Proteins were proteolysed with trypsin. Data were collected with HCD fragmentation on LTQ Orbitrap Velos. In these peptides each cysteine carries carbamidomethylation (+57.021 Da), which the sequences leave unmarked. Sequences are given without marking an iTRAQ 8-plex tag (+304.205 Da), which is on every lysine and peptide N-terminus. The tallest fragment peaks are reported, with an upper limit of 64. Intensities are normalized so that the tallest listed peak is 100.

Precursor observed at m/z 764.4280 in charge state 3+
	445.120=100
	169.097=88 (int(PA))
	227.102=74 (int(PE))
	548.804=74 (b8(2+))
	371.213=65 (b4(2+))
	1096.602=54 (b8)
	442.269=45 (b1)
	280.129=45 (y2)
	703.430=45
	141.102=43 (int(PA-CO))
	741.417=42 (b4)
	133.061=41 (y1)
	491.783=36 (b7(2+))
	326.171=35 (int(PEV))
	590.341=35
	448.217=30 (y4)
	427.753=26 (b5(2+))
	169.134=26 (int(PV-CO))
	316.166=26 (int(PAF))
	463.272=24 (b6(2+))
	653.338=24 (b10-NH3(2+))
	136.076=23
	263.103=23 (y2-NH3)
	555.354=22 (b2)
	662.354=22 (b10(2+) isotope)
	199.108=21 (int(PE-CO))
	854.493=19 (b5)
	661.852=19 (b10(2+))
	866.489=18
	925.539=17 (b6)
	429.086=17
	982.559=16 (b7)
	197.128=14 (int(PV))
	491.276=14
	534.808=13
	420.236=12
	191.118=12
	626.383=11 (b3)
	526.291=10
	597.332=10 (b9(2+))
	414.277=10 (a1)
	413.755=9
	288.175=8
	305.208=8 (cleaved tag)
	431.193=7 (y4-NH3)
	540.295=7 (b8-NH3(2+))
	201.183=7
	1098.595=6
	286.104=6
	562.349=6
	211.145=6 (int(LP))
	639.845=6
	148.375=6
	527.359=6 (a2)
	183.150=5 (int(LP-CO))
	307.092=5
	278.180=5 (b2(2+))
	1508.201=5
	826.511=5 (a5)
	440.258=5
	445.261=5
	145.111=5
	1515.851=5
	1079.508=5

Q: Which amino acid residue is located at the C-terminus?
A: Asparagine [N].

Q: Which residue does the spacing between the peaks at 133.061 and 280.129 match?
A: The gap equals 147.068 and corresponds to phenylalanine (F), which has a residue mass of 147.068.

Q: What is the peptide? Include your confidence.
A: {"HIADLAGNPEVILPVPAFN": "almost certain"}